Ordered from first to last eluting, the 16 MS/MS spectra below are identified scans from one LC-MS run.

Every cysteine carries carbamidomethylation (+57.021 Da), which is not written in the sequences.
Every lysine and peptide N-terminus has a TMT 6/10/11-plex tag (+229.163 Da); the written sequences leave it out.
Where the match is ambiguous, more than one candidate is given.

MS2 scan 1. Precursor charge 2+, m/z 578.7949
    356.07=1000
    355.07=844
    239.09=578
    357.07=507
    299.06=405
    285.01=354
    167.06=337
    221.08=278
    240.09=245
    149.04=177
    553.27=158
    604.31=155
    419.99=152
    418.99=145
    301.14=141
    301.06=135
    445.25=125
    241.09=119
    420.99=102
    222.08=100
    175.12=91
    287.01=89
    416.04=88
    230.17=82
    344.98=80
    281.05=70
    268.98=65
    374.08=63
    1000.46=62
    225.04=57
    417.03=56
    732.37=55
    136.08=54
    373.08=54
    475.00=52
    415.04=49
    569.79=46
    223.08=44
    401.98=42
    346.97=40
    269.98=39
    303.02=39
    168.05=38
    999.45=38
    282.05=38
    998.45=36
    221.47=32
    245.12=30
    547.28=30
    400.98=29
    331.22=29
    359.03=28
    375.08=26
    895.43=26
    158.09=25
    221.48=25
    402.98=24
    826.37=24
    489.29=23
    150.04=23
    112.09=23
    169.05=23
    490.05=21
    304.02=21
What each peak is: y1 +R (175.12) | y4 +QYS (553.27) | y7 +SAD (826.37) | b1 +T (331.22) | b3 +SA (489.29) | b4 +D (604.31) | b5 +Q (732.37) | b6 +Y (895.43) | y1-NH3 (158.09) | y2-NH3 (245.12) | precursor-H2O++ (569.79) | R-NH3 immonium (112.09) | Y immonium (136.08) | tag ion (230.17)
Ranking: {"TSADQYSR": "high"}
Matched intensity: 10%; Species: Oceanidesulfovibrio marinus; Order not shown by the fragments: S2-A3

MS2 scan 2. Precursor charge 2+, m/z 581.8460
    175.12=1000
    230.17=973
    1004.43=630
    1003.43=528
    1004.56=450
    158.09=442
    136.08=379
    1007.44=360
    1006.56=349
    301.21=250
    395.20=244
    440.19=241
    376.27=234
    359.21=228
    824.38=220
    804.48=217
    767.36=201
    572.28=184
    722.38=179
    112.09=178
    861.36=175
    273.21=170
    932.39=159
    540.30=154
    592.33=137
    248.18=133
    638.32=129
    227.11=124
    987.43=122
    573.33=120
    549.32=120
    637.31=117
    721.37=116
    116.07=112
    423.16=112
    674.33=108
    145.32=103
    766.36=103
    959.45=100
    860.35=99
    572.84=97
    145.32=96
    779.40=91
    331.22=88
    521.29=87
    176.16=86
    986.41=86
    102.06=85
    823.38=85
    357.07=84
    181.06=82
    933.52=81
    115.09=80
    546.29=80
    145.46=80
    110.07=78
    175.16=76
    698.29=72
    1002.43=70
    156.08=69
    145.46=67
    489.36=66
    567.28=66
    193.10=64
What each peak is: y1 +K (376.27) | y2 +I (489.36) | y6 (804.48) | b1 +E (359.21) | b5 (674.33) | a1 (331.22) | precursor-H2O++ (572.84) | precursor-NH3++ (573.33) | E immonium (102.06) | tag ion (230.17)
Ranking: {"ESGGNIK": "high"}
Matched intensity: 19%; Order not shown by the fragments: S2-N5

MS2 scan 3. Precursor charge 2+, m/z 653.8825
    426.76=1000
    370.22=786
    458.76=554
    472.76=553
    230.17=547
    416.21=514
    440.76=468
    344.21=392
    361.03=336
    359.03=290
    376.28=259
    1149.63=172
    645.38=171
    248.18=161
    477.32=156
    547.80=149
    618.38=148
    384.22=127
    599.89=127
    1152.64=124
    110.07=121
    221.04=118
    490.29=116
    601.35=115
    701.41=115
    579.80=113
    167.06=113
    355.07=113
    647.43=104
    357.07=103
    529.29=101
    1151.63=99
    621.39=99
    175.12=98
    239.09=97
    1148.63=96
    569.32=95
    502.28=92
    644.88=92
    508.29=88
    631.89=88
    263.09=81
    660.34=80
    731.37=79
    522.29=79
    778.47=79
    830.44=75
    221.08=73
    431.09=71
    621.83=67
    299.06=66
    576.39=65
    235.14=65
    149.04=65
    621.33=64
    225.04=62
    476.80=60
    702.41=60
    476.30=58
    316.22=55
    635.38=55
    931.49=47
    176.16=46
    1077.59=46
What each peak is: y1 +K (376.28) | y2 +T (477.32) | y3 +V (576.39) | y4 +A (647.43) | y5 +M (778.47) | b1 +N (344.21) | b3 +GQ (529.29) | b4 +M (660.34) | b5 +A (731.37) | b6 +V (830.44) | b7 +T (931.49) | a1 (316.22) | tag ion (230.17)
Ranking: {"NGQMAVTK": "very high"}
Matched intensity: 19%; Order not shown by the fragments: G2-Q3

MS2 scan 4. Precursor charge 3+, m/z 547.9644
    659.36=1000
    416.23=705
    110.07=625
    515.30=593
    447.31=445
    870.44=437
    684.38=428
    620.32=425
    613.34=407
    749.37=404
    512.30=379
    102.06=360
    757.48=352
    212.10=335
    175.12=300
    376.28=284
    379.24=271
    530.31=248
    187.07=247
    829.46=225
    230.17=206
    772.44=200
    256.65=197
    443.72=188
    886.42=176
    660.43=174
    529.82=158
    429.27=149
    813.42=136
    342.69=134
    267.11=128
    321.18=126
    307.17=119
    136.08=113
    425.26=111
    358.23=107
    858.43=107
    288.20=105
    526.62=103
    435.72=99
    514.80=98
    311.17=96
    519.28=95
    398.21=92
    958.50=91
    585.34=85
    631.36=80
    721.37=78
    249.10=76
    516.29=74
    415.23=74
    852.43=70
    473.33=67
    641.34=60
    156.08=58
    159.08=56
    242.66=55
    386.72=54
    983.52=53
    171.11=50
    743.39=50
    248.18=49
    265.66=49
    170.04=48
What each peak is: y1 +R (175.12) | y2 +L (288.20) | y3 +H (425.26) | y4 +S (512.30) | y5 +T (613.34) | y5++ (307.17) | y6 +A (684.38) | y6++ (342.69) | y7 +E (813.42) | y8 +G (870.44) | y8++ (435.72) | y9 +L (983.52) | b1 +Q (358.23) | b2 +A (429.27) | b3 +T (530.31) | b4 +E (659.36) | b5 +L (772.44) | b6 +G (829.46) | b7 +E (958.50) | y7-H2O++ (398.21) | y8-H2O (852.43) | b4-H2O (641.34) | a4 (631.36) | internal-GE-CO (159.08) | internal-LG (171.11) | internal-GE (187.07) | E immonium (102.06) | H immonium (110.07) | tag ion (230.17)
Ranking: {"QATELGEATSHLR": "very high"}
Matched intensity: 51%; Species: Oceanidesulfovibrio marinus; Order not shown by the fragments: none

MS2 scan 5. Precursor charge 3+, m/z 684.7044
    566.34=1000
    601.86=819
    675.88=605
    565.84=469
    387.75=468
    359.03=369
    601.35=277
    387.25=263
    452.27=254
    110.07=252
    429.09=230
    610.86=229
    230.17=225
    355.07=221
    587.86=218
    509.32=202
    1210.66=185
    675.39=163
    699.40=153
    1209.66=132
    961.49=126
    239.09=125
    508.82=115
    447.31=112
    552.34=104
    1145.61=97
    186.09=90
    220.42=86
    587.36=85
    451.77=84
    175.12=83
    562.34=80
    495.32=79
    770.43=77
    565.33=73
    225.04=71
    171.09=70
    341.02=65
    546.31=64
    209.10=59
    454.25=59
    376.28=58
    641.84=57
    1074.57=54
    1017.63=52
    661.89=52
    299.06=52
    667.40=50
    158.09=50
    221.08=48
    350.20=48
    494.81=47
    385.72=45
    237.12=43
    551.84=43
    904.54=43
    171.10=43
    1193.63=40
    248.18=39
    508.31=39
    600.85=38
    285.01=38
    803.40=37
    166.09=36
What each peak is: y1 +K (376.28) | y2 +A (447.31) | y3 +D (562.34) | y4 +H (699.40) | y4++ (350.20) | y5 +A (770.43) | y5++ (385.72) | y6++ +H (454.25) | y8++ +LA (546.31) | b7 (961.49) | b8 +L (1074.57) | b9 +A (1145.61) | b10++ +H (641.84) | b13++ +AHD (803.40) | H immonium (110.07) | tag ion (230.17)
Ranking: {"ETMALADLAHAHDAK": "high"}
Matched intensity: 16%; Order not shown by the fragments: E1-D7

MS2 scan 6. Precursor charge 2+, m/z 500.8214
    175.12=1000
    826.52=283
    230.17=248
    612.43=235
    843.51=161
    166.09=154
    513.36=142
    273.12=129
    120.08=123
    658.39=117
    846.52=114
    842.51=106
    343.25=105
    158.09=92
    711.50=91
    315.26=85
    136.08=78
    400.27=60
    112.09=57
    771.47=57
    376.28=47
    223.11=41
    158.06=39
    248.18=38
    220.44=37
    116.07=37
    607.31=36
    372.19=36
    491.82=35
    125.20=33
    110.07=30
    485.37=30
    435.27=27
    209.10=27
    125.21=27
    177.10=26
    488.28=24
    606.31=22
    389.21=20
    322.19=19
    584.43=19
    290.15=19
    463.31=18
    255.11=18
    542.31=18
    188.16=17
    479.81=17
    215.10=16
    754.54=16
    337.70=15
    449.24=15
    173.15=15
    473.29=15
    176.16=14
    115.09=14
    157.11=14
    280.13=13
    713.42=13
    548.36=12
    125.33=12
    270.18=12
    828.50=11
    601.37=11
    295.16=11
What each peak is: y1 +R (175.12) | y2 +D (290.15) | y3 +V (389.21) | y4 +V (488.28) | y5 +L (601.37) | y6 +G (658.39) | b1 +L (343.25) | b2 +G (400.27) | b3 +L (513.36) | b4 +V (612.43) | b5 +V (711.50) | b6 +D (826.52) | y1-H2O (157.11) | y1-NH3 (158.09) | y2-NH3 (273.12) | y3-NH3 (372.19) | a1 (315.26) | a3 (485.37) | a4 (584.43) | precursor-H2O++ (491.82) | internal-VD (215.10) | internal-GLV (270.18) | R-NH3 immonium (112.09) | tag ion (230.17)
Ranking: {"LGLVVDR": "high", "IGLVVDR": "very low"}
Matched intensity: 65%; Order not shown by the fragments: none

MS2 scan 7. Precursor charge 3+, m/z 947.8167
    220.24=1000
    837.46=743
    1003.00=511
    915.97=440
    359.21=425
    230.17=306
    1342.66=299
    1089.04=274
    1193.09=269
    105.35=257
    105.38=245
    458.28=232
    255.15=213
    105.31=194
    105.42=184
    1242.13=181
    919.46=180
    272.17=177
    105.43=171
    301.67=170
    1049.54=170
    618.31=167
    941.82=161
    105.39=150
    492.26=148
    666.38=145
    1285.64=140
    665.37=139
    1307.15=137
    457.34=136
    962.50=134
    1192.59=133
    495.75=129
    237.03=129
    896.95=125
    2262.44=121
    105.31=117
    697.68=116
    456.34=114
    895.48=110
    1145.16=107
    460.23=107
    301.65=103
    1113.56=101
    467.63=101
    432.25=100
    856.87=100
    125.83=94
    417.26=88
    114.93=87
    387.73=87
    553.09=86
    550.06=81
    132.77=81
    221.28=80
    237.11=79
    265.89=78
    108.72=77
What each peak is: y2 +PR (272.17) | y6 (665.37) | y8 +TA (837.46) | y10 +PD (1049.54) | y22++ (1192.59) | y23++ +V (1242.13) | b1 +E (359.21) | b2 +V (458.28) | b3 +C (618.31) | b6 +MGL (919.46) | b14++ (896.95) | b16++ +PD (1003.00) | b18++ +TA (1089.04) | b22++ (1285.64) | y2-NH3 (255.15) | precursor-H2O+++ (941.82) | tag ion (230.17) | y22++ iso1 (1193.09)
Ranking: {"EVCMGLAAVYQGQRPDTAPPAQPR": "high"}
Matched intensity: 42%; Order not shown by the fragments: M4-L6, A7-R14, P15-D16, T17-A18, P19-Q22, P23-R24

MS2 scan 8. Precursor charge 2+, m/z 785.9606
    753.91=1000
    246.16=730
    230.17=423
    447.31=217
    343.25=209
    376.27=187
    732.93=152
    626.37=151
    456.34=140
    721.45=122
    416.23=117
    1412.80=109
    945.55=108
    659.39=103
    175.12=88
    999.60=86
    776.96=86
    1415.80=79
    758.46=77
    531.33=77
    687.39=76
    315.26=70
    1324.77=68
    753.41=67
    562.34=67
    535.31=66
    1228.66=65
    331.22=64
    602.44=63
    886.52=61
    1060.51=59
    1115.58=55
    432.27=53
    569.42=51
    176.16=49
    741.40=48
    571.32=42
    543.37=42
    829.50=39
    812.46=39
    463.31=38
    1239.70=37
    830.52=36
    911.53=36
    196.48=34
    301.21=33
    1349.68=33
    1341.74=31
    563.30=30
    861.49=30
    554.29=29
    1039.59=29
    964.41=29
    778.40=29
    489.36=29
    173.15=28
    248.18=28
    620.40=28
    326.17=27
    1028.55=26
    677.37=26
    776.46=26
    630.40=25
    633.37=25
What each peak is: y1 +K (376.27) | y2 +S (463.31) | y3 +Y (626.37) | y4 +D (741.40) | y7 +SSI (1028.55) | y8 +S (1115.58) | y9 +L (1228.66) | b1 +L (343.25) | b2 +L (456.34) | b3 +S (543.37) | b4 +S (630.40) | b6 +SI (830.52) | b7 +D (945.55) | a1 (315.26) | tag ion (230.17)
Ranking: {"LLSSSIDYSK": "very high"}
Matched intensity: 26%; Species: Oceanidesulfovibrio marinus; Order not shown by the fragments: S5-I6
Probable co-eluting peptide: ADFM[Oxidation]ALDDAK [z=2] - b2 (416.23) | y2 (447.31) | y3 (562.34) | b3 (563.30) | y4 (677.37) | y6 (861.49)

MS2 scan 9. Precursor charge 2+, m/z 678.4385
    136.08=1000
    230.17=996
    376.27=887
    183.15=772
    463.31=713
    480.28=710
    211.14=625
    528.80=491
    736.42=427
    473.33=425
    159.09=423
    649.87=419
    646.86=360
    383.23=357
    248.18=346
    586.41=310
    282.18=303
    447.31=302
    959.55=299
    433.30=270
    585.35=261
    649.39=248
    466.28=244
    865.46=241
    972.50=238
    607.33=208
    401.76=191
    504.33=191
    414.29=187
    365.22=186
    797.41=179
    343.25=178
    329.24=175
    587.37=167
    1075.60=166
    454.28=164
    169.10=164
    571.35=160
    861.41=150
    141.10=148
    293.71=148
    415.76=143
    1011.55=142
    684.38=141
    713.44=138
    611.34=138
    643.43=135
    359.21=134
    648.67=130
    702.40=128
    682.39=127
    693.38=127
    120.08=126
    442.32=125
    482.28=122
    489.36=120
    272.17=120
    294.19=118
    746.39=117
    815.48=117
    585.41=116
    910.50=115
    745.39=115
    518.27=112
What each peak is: y1 +K (376.27) | y2 +P (473.33) | y3 +I (586.41) | y4 +G (643.43) | b1 +I (343.25) | b2 +A (414.29) | b5 +IAD (713.44) | tag ion (230.17)
Ranking: {"IAIADGIPK": "high"}
Matched intensity: 19%; Order not shown by the fragments: I3-D5
Probable co-eluting peptide: RYPAIEPLESWSK [z=3] - y2 (463.31) | y3 (649.39) | y4 (736.42) | y5 (865.46) | b6 (959.55)

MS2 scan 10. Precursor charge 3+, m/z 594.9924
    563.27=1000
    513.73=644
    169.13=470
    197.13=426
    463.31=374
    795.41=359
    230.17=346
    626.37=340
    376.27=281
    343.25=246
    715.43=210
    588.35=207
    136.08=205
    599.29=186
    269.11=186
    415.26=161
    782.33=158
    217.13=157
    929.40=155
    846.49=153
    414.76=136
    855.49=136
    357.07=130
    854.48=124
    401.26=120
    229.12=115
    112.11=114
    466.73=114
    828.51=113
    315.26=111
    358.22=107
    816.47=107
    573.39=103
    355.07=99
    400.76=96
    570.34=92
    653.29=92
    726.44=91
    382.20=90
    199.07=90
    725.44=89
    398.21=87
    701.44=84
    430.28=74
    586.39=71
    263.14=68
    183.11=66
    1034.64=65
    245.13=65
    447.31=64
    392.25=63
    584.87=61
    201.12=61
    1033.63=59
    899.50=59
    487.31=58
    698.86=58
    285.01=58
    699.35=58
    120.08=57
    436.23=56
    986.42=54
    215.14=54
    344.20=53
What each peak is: y4 (436.23) | y5 +Y (599.29) | y7 +PV (795.41) | y7++ (398.21) | y13++ (699.35) | b3 +GVT (487.31) | b4 +T (588.35) | b5 +L (701.44) | b6 +D (816.47) | b4-H2O (570.34) | b7-H2O (899.50) | F immonium (120.08) | Y immonium (136.08) | tag ion (230.17)
Ranking: {"GVTTLDTAPVYGFGR": "very high"}
Matched intensity: 20%; Species: Oceanidesulfovibrio marinus; Order not shown by the fragments: G1-V2, T7-A8, P9-V10, G12-R15

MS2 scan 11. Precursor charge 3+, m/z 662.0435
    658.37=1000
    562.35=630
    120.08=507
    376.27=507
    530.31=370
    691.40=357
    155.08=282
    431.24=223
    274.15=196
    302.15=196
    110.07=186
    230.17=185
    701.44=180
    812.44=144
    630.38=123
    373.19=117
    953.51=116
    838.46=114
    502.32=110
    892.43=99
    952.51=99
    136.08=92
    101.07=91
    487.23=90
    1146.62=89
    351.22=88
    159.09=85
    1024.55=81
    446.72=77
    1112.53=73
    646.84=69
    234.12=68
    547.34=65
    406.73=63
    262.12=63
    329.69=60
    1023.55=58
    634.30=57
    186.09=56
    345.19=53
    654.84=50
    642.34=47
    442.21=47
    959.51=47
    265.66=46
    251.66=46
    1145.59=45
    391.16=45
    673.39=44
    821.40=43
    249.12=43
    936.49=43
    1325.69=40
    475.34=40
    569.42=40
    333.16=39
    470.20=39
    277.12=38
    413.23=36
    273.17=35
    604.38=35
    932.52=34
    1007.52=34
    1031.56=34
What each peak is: y1 +K (376.27) | y2 +V (475.34) | y3 +E (604.38) | y4 +P (701.44) | y4++ (351.22) | b3 +LLL (569.42) | b8 (1146.62) | b9++ +H (642.34) | H immonium (110.07) | F immonium (120.08) | tag ion (230.17)
Ranking: {"LLLFGEEDHPEVK": "very high"}
Matched intensity: 23%; Species: Oceanidesulfovibrio marinus; Order not shown by the fragments: L1-L3, F4-D8
Probable co-eluting peptide: GGSVQPGFANFEWK [z=3] - b3 (431.24) | b4 (530.31) | y2 (562.35) | b5 (658.37) | y3 (691.40) | b7 (812.44) | y4 (838.46) | y5 (952.51) | b8 (959.51) | y6 (1023.55)

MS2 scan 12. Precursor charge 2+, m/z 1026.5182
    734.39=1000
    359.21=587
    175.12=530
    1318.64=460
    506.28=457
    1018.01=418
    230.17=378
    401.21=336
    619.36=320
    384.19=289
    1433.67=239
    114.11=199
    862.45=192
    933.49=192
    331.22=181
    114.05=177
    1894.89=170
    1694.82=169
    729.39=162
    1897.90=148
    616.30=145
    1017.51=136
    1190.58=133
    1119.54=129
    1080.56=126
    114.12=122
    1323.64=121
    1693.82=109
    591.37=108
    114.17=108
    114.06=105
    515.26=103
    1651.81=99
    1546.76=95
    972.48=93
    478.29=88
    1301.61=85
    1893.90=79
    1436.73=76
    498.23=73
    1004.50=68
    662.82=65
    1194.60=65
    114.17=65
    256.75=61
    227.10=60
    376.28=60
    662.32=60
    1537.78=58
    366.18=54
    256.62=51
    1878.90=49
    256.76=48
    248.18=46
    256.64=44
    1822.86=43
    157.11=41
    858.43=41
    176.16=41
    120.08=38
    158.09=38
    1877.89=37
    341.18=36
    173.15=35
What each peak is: y1 +R (175.12) | y3 +PE (401.21) | y4 +N (515.26) | y5 +T (616.30) | y6 +I (729.39) | y7 +E (858.43) | y8 +N (972.48) | y9 +F (1119.54) | y10 +A (1190.58) | y11 +Q (1318.64) | y12 +D (1433.67) | y13 +I (1546.76) | y14 +F (1693.82) | b1 +E (359.21) | b2 +F (506.28) | b3 +I (619.36) | b4 +D (734.39) | b5 +Q (862.45) | b6 +A (933.49) | b7 +F (1080.56) | b8 +N (1194.60) | b9 +E (1323.64) | b10 +I (1436.73) | b11 +T (1537.78) | b12 +N (1651.81) | y1-H2O (157.11) | y1-NH3 (158.09) | y3-NH3 (384.19) | y4-NH3 (498.23) | y11-NH3 (1301.61) | a1 (331.22) | a2 (478.29) | a3 (591.37) | precursor-H2O++ (1017.51) | precursor-NH3++ (1018.01) | internal-PE (227.10) | F immonium (120.08) | tag ion (230.17) | y14 iso1 (1694.82)
Ranking: {"EFIDQAFNEITNPER": "very high"}
Matched intensity: 80%; Species: Oceanidesulfovibrio marinus; Order not shown by the fragments: P13-E14

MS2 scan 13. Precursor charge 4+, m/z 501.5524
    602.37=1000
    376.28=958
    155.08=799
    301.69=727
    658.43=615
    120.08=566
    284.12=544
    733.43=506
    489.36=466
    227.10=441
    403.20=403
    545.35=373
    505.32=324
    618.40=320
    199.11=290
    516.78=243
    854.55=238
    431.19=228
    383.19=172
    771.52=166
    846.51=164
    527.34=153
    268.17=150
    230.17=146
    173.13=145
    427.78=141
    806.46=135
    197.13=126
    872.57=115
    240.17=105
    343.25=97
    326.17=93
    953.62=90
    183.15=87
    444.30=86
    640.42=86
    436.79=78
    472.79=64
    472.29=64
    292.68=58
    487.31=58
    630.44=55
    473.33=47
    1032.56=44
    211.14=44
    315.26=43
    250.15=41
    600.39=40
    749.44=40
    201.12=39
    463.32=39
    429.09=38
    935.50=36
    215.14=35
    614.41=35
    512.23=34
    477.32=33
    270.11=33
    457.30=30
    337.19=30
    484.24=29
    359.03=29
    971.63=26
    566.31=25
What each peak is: y1 +K (376.28) | y2 +E (505.32) | y3 +P (602.37) | y3++ (301.69) | y4 +F (749.44) | y5 +G (806.46) | y6 +E (935.50) | y7 +P (1032.56) | y7++ (516.78) | y8++ +V (566.31) | b1 +I (343.25) | b2 +T (444.30) | b3 +T (545.35) | b4 +L (658.43) | b5 +I (771.52) | b6 +T (872.57) | b7 +V (971.63) | y2-H2O (487.31) | y3-H2O++ (292.68) | b3-H2O (527.34) | b4-H2O (640.42) | b6-H2O (854.55) | b7-H2O (953.62) | a1 (315.26) | a4 (630.44) | internal-TV-CO (173.13) | internal-VP (197.13) | internal-PE-CO (199.11) | internal-TV (201.12) | internal-TL (215.14) | internal-PE (227.10) | internal-PEG (284.12) | internal-VPE (326.17) | internal-VPEG (383.19) | internal-PEGF (431.19) | F immonium (120.08) | tag ion (230.17)
Ranking: {"ITTLITVPEGFPEK": "very high"}
Matched intensity: 69%; Species: Oceanidesulfovibrio marinus; Order not shown by the fragments: none

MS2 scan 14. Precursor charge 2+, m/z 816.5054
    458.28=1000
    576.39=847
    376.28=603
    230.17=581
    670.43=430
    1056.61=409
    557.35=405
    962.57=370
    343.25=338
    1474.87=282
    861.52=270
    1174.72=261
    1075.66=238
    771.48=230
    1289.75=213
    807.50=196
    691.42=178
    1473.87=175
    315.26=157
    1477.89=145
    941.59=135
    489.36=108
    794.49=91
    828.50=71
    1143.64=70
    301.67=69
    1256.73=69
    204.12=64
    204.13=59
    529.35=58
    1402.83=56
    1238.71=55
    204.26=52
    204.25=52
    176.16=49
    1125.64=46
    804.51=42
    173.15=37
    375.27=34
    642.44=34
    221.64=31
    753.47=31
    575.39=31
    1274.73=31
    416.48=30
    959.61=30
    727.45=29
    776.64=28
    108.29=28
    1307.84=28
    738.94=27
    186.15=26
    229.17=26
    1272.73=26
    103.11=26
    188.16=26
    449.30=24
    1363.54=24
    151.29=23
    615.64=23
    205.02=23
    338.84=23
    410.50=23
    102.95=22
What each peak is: y1 +K (376.28) | y2 +I (489.36) | y3 +S (576.39) | y4 +D (691.42) | y5 +L (804.51) | y6 +G (861.52) | y7 +T (962.57) | y8 +L (1075.66) | y9 +V (1174.72) | y10 +D (1289.75) | b1 +L (343.25) | b2 +D (458.28) | b3 +V (557.35) | b4 +L (670.43) | b5 +T (771.48) | b6 +G (828.50) | b7 +L (941.59) | b8 +D (1056.61) | b9 +S (1143.64) | b10 +I (1256.73) | y10-NH3 (1272.73) | b5-H2O (753.47) | b9-H2O (1125.64) | b10-H2O (1238.71) | a1 (315.26) | a3 (529.35) | a4 (642.44) | precursor-H2O++ (807.50) | tag ion (230.17)
Ranking: {"LDVLTGLDSIK": "very high"}
Matched intensity: 81%; Species: Oceanidesulfovibrio marinus; Order not shown by the fragments: none

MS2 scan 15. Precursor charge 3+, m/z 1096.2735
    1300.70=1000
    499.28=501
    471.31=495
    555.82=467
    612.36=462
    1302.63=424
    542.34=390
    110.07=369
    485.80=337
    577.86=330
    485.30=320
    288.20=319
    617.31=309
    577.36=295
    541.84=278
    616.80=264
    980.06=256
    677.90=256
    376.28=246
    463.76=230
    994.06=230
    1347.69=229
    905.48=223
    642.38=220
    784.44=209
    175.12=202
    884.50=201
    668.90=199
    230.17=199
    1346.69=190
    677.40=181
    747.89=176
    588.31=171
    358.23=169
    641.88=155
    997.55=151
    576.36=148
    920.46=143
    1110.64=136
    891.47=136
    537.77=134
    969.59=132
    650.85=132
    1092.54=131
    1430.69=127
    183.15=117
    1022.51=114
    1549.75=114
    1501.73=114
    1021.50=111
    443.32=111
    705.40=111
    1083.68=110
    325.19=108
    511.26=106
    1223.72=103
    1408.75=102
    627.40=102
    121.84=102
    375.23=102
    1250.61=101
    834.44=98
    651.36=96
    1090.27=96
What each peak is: y1 +K (376.28) | y3 +AE (576.36) | y4 +E (705.40) | y5 +E (834.44) | y6 +A (905.48) | y10 (1300.70) | y10++ (650.85) | y12++ +GH (747.89) | y25++ (1408.75) | b2 +AG (358.23) | b3 +L (471.31) | b6 +PTD (784.44) | b9 +AAA (997.55) | b10 +L (1110.64) | b11 +L (1223.72) | b18++ (994.06) | a3 (443.32) | precursor-H2O+++ (1090.27) | H immonium (110.07) | tag ion (230.17)
Ranking: {"AGLPTDAAALLLIEVDGHPAQVAEEAEK": "high"}
Matched intensity: 32%; Species: Oceanidesulfovibrio marinus; Order not shown by the fragments: A1-G2, P4-D6, L12-D16, G17-H18, P19-V22, A26-E27

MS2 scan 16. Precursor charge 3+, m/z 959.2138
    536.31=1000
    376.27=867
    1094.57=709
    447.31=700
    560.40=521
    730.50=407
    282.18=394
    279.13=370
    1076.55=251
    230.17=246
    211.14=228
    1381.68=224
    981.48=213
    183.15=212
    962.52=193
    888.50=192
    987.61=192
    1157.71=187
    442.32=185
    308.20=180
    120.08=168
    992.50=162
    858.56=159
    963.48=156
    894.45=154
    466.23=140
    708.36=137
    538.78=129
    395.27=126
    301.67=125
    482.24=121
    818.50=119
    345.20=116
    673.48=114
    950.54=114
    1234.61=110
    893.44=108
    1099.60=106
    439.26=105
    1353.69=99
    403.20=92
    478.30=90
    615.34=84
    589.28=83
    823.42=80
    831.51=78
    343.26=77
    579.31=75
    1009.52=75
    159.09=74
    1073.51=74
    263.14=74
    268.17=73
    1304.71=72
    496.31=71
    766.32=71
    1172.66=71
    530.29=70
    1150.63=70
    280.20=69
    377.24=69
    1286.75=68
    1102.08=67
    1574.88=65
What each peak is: y1 +K (376.27) | y2 +A (447.31) | y3 +L (560.40) | y4 +I (673.48) | y5 +G (730.50) | y6 +Q (858.56) | y7 +E (987.61) | y9 +GI (1157.71) | y10 +E (1286.75) | b6 (823.42) | b7 +A (894.45) | b8 +S (981.48) | b9 +I (1094.57) | b11 +PI (1304.71) | b8-H2O (963.48) | b9-H2O (1076.55) | a3 (536.31) | internal-IP-CO (183.15) | internal-IP (211.14) | internal-PIA (282.18) | internal-IPIA (395.27) | internal-PIALT (496.31) | tag ion (230.17)
Ranking: {"YGNTSAASIPIALTEGIEQGILAK": "very high"}
Matched intensity: 60%; Species: Oceanidesulfovibrio marinus; Order not shown by the fragments: Y1-A6, P10-I11, A12-T14, G16-I17

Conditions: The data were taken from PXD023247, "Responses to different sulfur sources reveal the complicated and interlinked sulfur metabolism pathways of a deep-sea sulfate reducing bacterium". Source organism: Oceanidesulfovibrio marinus. Conditions of this sample: run type: fraction series; strain: CS1; material: cells. Protease used: trypsin. Note that the data were acquired on Q Exactive Plus with HCD fragmentation.